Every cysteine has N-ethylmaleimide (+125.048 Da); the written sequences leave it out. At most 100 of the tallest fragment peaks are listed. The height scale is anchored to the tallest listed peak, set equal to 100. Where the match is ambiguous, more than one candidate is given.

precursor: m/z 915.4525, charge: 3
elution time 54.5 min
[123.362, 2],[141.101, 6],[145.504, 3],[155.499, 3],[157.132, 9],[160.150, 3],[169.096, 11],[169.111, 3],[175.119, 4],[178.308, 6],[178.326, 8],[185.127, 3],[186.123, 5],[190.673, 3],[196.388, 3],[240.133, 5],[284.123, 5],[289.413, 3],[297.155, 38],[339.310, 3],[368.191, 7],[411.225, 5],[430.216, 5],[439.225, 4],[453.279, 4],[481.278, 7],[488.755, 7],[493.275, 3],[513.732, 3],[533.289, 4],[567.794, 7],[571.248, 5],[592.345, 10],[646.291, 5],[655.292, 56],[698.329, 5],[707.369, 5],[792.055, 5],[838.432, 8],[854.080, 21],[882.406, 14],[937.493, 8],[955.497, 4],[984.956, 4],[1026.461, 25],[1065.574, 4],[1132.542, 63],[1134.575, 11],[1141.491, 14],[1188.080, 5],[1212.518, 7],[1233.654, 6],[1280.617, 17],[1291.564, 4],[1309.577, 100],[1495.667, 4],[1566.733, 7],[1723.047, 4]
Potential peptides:
#1 ALPAQPVVDTSVASVPAN(deam)GSPSPSSHDR (confidence 90%)
PTMs: deamidation on N18 | Calculated mass: 2743.3413 Da | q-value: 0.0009 | Order taken from the database: A1-L2, P3-Q5, P6-V8, D9-A13, S14-V15, G19-S20, P21-S22, P23-D27
Fragment annotation: y13 at 1309.577, y23²⁺ at 1132.542, y13²⁺ at 655.292, int PAQ at 297.155, y10 at 1026.461, y26³⁺ at 854.080, y26²⁺ at 1280.617, y8 at 882.406, y11 at 1141.491, int PA at 169.096, int PAQPVV at 592.345, a2 at 157.132, b5 at 481.278, y12 at 1212.518, int PA-CO at 141.101, int PAN(deam) at 284.123, y6 at 698.329, y11²⁺ at 571.248, y13-H2O²⁺ at 646.291, int PVVD at 411.225, y20²⁺ at 984.956, a5 at 453.279, y15 at 1495.667, y13-H2O at 1291.564, y1 at 175.119, int PAQPV at 493.275, b2 at 185.127, y10²⁺ at 513.732

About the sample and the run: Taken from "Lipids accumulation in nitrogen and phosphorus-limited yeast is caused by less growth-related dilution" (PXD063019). Species listed for the study: Yarrowia lipolytica and Rhodotorula toruloides. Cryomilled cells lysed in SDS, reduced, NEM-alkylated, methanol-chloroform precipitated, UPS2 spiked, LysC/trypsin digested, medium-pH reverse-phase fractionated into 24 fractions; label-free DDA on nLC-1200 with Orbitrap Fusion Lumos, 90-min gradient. Peptides were generated by digestion with trypsin. The technique used to fragment the peptides was HCD.